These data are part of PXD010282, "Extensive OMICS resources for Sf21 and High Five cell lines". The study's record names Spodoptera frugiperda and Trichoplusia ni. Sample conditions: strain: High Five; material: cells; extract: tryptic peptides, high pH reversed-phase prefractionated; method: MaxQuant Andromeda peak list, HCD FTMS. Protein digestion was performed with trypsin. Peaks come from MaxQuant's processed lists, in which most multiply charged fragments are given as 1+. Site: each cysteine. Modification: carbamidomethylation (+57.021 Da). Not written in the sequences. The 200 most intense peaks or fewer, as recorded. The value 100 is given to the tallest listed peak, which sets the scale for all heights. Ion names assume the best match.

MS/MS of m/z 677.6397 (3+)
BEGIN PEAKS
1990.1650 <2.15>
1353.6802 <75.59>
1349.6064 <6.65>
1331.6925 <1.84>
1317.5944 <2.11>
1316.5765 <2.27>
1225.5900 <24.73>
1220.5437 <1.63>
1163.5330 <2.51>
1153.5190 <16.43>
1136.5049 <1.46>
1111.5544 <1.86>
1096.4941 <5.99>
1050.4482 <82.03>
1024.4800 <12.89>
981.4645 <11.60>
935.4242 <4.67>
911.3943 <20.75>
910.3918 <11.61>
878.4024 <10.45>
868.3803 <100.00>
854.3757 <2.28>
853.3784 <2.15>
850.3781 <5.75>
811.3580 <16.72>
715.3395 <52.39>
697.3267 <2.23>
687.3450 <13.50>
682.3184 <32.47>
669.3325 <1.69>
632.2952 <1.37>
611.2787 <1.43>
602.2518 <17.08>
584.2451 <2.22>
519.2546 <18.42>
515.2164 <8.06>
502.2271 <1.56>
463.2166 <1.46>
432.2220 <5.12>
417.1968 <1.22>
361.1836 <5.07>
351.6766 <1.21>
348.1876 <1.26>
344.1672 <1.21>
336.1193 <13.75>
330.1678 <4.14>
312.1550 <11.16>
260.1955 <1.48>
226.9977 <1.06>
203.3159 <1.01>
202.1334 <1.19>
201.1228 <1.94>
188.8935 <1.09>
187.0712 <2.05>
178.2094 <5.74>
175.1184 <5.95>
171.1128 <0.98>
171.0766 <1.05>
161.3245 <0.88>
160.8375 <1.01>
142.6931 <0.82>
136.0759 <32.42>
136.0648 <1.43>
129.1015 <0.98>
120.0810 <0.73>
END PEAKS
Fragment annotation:
- 175.12: y1
- 361.18: y3
- 432.22: y4
- 519.25: y5
- 682.32: y6
- 811.36: y7
- 868.38: y8
- 981.46: y9
- 1096.49: y10
- 1153.52: y11
- 1316.58: y12
- 515.22: b5
- 602.25: b6
- 715.34: b7
- 878.40: b8
- 935.42: b9
- 1050.45: b10
- 1163.53: b11
- 1220.54: b12
- 1349.61: b13
- 502.23: y5-NH3
- 850.38: y8-H2O
- 584.25: b6-H2O
- 697.33: b7-H2O
- 687.35: a7
- 171.11: IG internal
- 187.07: AD internal
- 201.12: SI internal
- 336.12: YGD internal
- 463.22: IGEY internal
- 136.08: immonium Y
Top hit: GRADDSIYGDIGEYSAGER - near certain
PTMs: none | Elemental formula: C84H127N25O34 | Calculated mass: 2029.8977 Da | Matched intensity: 70% | Bonds covered: 13 of 18 | Protein: Protein Red (LOC113494333, A0A7E5VJI1) | Measured neutral mass: 2029.897 Da | Order not shown by the fragments: G1-D5, G17-E18